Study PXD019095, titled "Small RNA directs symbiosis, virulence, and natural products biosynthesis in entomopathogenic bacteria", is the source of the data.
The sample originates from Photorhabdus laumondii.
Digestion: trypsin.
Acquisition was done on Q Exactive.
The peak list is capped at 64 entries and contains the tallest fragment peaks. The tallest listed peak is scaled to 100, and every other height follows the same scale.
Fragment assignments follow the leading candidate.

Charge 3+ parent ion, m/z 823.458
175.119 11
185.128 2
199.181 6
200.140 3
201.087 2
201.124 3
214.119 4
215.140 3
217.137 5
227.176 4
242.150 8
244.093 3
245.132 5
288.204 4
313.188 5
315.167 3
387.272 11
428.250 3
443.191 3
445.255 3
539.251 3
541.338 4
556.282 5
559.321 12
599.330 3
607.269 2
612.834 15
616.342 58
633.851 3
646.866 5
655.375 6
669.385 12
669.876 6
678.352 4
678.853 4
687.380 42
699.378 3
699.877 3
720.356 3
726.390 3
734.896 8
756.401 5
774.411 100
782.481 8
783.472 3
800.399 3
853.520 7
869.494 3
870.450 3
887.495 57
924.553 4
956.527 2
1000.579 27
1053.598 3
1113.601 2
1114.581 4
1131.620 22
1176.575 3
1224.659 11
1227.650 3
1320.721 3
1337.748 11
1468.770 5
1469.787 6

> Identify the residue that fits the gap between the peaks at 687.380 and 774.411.
Spacing 87.031 -> serine (S), residue mass 87.032.

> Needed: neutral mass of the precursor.
2467.352 Da. Working: subtract the proton mass 1.00728 from the m/z, then multiply by 3.

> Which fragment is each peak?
{"y1 +R": 175.12, "y2 +L": 288.20, "y3 +V": 387.27, "y5 +GD": 559.32, "y6 +G": 616.34, "y7 +A": 687.38, "y8 +S": 774.41, "y9 +L": 887.50, "y10 +L": 1000.58, "y11 +M": 1131.62, "b2 +AK": 200.14, "b3 +D": 315.17, "b4 +I": 428.25, "b5 +L": 541.34, "b7 +QL": 782.48, "b8 +A": 853.52, "b9 +A": 924.55, "b10 +E": 1053.60, "b12 +NG": 1224.66, "b12^2": 612.83, "b13 +L": 1337.75, "b14^2 +M": 734.90, "y8-H2O": 756.40, "y11-H2O": 1113.60, "y14-H2O^2": 699.38, "y14-NH3^2": 699.88, "b13-NH3": 1320.72, "int LA": 185.13, "int IL-CO": 199.18, "int AE": 201.09, "int LS": 201.12, "int LM-CO": 217.14, "int IL": 227.18, "int LQ": 242.15, "int EN": 244.09, "int LM": 245.13, "int QLA": 313.19, "int MLLS": 445.26, "b7 iso1": 783.47}

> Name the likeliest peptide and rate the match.
AKDILQLAAENGLMLLSAGGDVLR
Reliability: 0.99
Alternatives: nothing close

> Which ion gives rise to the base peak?
That peak, m/z 774.411, is y8: the last 8 residues (SAGGDVLR), charge 1+.

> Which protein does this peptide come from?
Acetylornithine/succinyldiaminopimelate aminotransferase (argD, Q7N9E5), residues 353 to 376.

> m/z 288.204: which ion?
Peak m/z 288.204 -> y2: the last 2 residues (LR), charge 1+.